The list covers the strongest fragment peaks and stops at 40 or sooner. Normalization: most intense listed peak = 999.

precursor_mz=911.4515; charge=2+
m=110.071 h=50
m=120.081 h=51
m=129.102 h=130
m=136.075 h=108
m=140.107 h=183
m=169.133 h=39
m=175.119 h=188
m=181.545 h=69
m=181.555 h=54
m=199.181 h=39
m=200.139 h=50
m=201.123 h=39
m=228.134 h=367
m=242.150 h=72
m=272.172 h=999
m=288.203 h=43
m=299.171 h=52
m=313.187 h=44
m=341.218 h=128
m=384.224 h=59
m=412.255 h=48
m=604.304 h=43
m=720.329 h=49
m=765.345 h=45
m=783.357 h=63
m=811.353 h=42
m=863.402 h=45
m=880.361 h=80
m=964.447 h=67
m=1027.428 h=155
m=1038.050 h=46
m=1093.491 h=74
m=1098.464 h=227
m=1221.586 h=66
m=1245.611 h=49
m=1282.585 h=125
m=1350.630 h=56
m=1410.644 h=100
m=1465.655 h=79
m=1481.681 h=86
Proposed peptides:
  INLAQK(+56.03)AFC(+57.02)GFEDPR, 0.90
Error: +0.3 ppm
Matched intensity: 65%
Cleavages seen: 10 of 14
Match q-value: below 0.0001
Taxon: Homo sapiens
Peak assignments:
m/z 120.081: F immonium
m/z 175.119: y1+
m/z 200.139: a2+
m/z 228.134: b2+
m/z 272.172: y2+
m/z 299.171: int. NLA
m/z 313.187: int. QK(+56.03)
m/z 341.218: b3+
m/z 384.224: int. AQK(+56.03)
m/z 412.255: b4+
m/z 720.329: y6+
m/z 880.361: y7+
m/z 1027.428: y8+
m/z 1098.464: y9+
m/z 1282.585: y10+
m/z 1410.644: y11+
m/z 1481.681: y12+

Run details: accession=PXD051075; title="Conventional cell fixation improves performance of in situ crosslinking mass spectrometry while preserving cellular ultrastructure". Species in the dataset: Escherichia coli and Homo sapiens. Recorded for this sample: strain: A549; material: cells; treatment: 4% formaldehyde fixation; dose: 1 mM labeling reagent; time: 30 min labeling; medium: Ham's F-12K with 10% FBS. Digestion: trypsin. For these measurements the instrument was Orbitrap Eclipse and fragmentation was done by HCD.